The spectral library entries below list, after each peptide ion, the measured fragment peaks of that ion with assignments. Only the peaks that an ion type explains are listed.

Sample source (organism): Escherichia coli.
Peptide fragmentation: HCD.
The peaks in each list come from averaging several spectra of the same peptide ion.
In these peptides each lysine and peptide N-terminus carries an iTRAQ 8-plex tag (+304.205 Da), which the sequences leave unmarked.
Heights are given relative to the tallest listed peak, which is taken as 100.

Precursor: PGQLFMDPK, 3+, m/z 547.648
101.072; 15 imm. Q / 104.054; 24 imm. M / 274.689; 59 y2++ / 305.211; 37 tag ion / 394.145; 5 internal FMD
451.317; 70 y1 / 459.286; 22 b2 / 530.365; 6 y2-H2O / 559.351; 12 a3 / 587.346; 100 b3
663.397; 7 y3 / 672.436; 10 a4 / 700.430; 52 b4 / 794.441; 5 y4 / 819.500; 5 a5
847.500; 15 b5
Est. probability: 99%

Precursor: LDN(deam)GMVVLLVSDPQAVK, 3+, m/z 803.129
101.072; 17 imm. Q / 104.053; 16 imm. M / 185.165; 13 internal VL-CO / 198.125; 11 internal PQ-CO / 199.182; 7 internal LL-CO
213.089; 7 internal DP / 213.161; 13 internal VL / 226.120; 47 internal PQ / 227.177; 7 internal LL / 297.157; 20 internal PQA
305.210; 34 tag ion / 390.306; 5 a1 / 396.226; 12 internal PQAV / 415.260; 8 y5-NH3++ / 418.296; 53 b1
423.772; 26 y5++ / 451.318; 100 y1 / 533.323; 59 b2 / 550.388; 36 y2 / 621.425; 34 y3
648.351; 41 b3 / 705.373; 14 b4 / 732.459; 7 y4-NH3 / 836.414; 49 b5 / 846.537; 72 y5
935.483; 81 b6 / 1034.552; 84 b7 / 1048.588; 17 y7 / 1147.641; 56 b8 / 1260.729; 14 b9
1561.845; 7 b12
Est. probability: 99%

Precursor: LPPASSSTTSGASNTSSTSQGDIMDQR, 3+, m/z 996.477
101.072; 3 imm. Q / 158.094; 1 y1-NH3 / 171.078; 7 internal ST-H2O / 175.120; 12 y1 / 189.089; 2 internal ST
202.083; 2 internal SN / 216.099; 7 internal NT / 266.152; 4 internal PPA / 285.121; 2 internal SNT-H2O / 286.152; 5 y2-NH3
303.131; 2 internal SNT / 303.180; 63 y2 / 305.212; 13 tag ion / 353.184; 4 internal PPAS / 390.302; 8 a1
418.210; 7 y3 / 418.297; 100 b1 / 440.217; 2 internal PPASS / 515.353; 2 b2 / 527.252; 2 internal PPASSS
549.250; 10 y4 / 662.335; 14 y5 / 683.443; 2 b4 / 770.475; 2 b5 / 777.359; 2 y6
834.383; 13 y7 / 944.426; 4 y8-H2O / 945.413; 3 y8-NH3 / 962.442; 5 y8 / 1031.470; 2 y9-H2O
1049.474; 10 y9 / 1150.520; 6 y10 / 1237.554; 9 y11 / 1324.589; 10 y12 / 1425.625; 4 y13
1539.664; 2 y14 / 1626.700; 3 y15
Est. probability: 99%

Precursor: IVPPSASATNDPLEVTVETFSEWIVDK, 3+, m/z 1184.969
102.056; 2 imm. E / 159.093; 5 imm. W / 173.130; 6 internal VT-CO / 183.150; 12 internal PL-CO / 201.124; 7 internal VT
211.145; 13 internal PL / 213.088; 2 internal DP / 305.211; 12 tag ion / 312.156; 4 internal EVT-H2O / 326.172; 2 internal DPL
330.167; 1 internal EVT / 331.128; 3 internal TND / 340.189; 25 internal PLE / 390.302; 3 a1 / 403.163; 2 internal SEW
418.296; 49 b1 / 439.257; 4 internal PLEV / 451.318; 32 y1 / 455.215; 2 internal DPLE / 489.370; 5 a2
511.253; 2 internal PPSASA / 517.365; 100 b2 / 566.347; 20 y2 / 665.415; 24 y3 / 778.501; 12 y4
780.505; 2 b5-H2O / 869.547; 7 b6 / 956.568; 5 b7 / 964.581; 11 y5 / 1027.608; 5 b8
1093.622; 6 y6 / 1128.650; 4 b9 / 1180.658; 11 y7 / 1181.645; 7 y7 iso1 / 1242.687; 5 b10
1243.672; 2 b10 iso1 / 1327.727; 6 y8 / 1340.701; 2 b11-NH3 / 1357.733; 26 b11 / 1428.747; 5 y9
1557.817; 7 y10 / 1558.814; 8 y10 iso1 / 1559.784; 2 y26-NH3++ / 1567.839; 4 b13 / 1696.882; 4 b14
1757.915; 2 y12 / 1758.926; 3 y12 iso1
Est. probability: 99%

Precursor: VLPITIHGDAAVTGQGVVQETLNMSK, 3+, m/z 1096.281
101.072; 7 imm. Q / 110.073; 68 imm. H / 157.098; 10 internal GV / 186.089; 4 internal GQ / 228.137; 9 internal VQ
258.111; 5 internal QE / 305.212; 40 tag ion / 310.118; 7 internal HGD / 376.286; 9 a1 / 404.281; 100 b1
451.319; 46 y1 / 517.367; 71 b2 / 538.352; 34 y2 / 539.854; 14 b7++ / 568.366; 12 b8++
625.879; 48 b9++ / 669.392; 17 y3 / 696.917; 60 b11++ / 727.502; 8 b4 / 746.451; 22 b12++
783.435; 25 y4 / 828.553; 11 b5 / 889.511; 10 b15++ / 896.523; 14 y5 / 918.031; 24 b16++
923.626; 7 b6-H2O / 941.640; 22 b6 / 967.553; 12 b17++ / 997.564; 20 y6 / 1126.605; 16 y7
1254.665; 16 y8 / 1353.733; 17 y9
Est. probability: 99%